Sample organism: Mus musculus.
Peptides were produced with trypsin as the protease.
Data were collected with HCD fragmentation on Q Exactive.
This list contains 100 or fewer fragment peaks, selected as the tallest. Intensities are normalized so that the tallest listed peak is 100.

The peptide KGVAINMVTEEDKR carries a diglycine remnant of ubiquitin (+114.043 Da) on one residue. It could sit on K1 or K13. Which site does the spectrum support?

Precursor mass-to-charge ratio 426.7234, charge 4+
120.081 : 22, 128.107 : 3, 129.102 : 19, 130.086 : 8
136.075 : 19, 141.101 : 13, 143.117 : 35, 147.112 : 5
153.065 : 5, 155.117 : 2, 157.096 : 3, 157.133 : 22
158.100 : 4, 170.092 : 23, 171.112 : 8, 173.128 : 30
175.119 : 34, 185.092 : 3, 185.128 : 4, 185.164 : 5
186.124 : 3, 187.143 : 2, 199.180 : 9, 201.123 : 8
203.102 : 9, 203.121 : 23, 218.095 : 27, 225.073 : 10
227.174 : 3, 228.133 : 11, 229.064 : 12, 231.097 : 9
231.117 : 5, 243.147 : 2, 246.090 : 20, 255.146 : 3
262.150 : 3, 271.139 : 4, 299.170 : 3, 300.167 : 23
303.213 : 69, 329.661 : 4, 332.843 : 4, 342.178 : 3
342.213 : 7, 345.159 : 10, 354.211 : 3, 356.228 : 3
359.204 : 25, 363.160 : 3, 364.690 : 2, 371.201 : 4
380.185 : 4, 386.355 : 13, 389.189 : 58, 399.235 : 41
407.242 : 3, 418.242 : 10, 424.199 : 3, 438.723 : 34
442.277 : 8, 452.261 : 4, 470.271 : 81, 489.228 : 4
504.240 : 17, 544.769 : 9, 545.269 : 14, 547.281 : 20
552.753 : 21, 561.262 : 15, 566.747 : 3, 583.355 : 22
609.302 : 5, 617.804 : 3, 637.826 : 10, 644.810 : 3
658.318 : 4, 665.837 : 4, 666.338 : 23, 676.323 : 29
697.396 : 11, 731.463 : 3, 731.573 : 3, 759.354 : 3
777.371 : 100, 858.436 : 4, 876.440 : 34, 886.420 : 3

Supporting ion data: y2 at 303.213, b4 at 470.271 and y6 at 777.371. Fit: K1, not K13. The site turns out to be K1: K[GG]GVAINMVTEEDKR.

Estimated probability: 99%
Fragment annotation:
* 175.119 = y1 +R
* 303.213 = y2 +K
* 418.242 = y3 +D
* 547.281 = y4 +E
* 676.323 = y5 +E
* 777.371 = y6 +T
* 389.189 = y6++
* 876.440 = y7 +V
* 438.723 = y7++
* 504.240 = y8++ +M
* 561.262 = y9++ +N
* 617.804 = y10++ +I
* 300.167 = b2 +K[GG]G
* 399.235 = b3 +V
* 470.271 = b4 +A
* 583.355 = b5 +I
* 697.396 = b6 +N
* 658.318 = y5-H2O
* 329.661 = y5-H2O++
* 759.354 = y6-H2O
* 380.185 = y6-H2O++
* 858.436 = y7-H2O
* 552.753 = y9-NH3++
* 644.810 = y11-NH3++
* 452.261 = b4-H2O
* 442.277 = a4
* 129.102 = GV-CO internal
* 143.117 = VA-CO internal
* 157.096 = GV internal
* 157.133 = AI-CO internal
* 171.112 = VA internal
* 173.128 = VT-CO internal
* 185.128 = AI internal
* 201.123 = VT internal
* 203.102 = TE-CO internal
* 203.121 = MV-CO internal
* 218.095 = NM-CO internal
* 228.133 = IN internal
* 231.097 = TE internal
* 231.117 = MV internal
* 246.090 = NM internal
* 299.170 = AIN internal
* 345.159 = NMV internal